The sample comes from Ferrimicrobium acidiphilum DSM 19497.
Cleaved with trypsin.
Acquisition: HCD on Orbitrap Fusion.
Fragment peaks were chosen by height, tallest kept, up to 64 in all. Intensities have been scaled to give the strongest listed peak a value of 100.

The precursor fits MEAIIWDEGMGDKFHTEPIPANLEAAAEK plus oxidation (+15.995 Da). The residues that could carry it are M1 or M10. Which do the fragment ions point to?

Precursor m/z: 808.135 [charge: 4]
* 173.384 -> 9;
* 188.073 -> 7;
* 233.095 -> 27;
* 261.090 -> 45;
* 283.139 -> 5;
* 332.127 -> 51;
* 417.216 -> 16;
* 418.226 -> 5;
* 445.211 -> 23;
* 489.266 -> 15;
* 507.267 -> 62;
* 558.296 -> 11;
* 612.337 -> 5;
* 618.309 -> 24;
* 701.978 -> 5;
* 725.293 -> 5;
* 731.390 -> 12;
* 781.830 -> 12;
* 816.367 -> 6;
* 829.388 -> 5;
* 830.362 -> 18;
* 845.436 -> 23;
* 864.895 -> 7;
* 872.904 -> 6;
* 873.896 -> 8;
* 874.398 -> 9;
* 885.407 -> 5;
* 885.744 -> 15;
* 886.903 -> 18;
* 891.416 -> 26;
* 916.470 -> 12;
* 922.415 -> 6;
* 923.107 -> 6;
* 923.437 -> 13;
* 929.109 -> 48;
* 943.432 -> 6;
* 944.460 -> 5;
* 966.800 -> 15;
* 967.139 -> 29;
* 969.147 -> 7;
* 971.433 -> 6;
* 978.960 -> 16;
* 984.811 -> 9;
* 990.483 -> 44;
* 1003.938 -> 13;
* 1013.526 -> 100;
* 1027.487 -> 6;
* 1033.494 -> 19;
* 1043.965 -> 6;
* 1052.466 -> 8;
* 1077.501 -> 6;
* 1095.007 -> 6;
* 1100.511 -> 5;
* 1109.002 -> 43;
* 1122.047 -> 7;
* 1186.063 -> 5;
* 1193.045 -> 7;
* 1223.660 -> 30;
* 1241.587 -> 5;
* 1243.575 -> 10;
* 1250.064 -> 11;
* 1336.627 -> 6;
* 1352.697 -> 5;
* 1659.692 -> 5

Checked against b2 at 261.090, b3 at 332.127 and y25^3+ at 929.109: M10 fits, no fit for M1. The site of modification is M10; the peptide is MEAIIWDEGM(+15.99)GDKFHTEPIPANLEAAAEK.

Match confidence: very strong, 99%
Peaks accounted for: y10 (1013.526); y10^2+ (507.267); b3 (332.127); y25^3+ (929.109); b2 (261.090); y27^3+ (990.483); b19^2+ (1109.002); y12 (1223.660); y26^3+ isotope (967.139); a2 (233.095); y24^3+ (891.416); y6 (618.309); y8 (845.436); b4 (445.211); y28^3+ (1033.494); a4 (417.216); y5 (489.266); y26^3+ (966.800); b17^2+ (1003.938); y7 (731.390); y9 (916.470); b5 (558.296); b22^2+ (1250.064); y23^2+ (1243.575); b18^2+ (1052.466); b21^2+ (1193.045); y24^2+ (1336.627); internal PAN (283.139); y4 (418.226); y12^2+ (612.337); y23^3+ (829.388); y22^2+ (1186.063); y13 (1352.697); b18^3+ (701.978)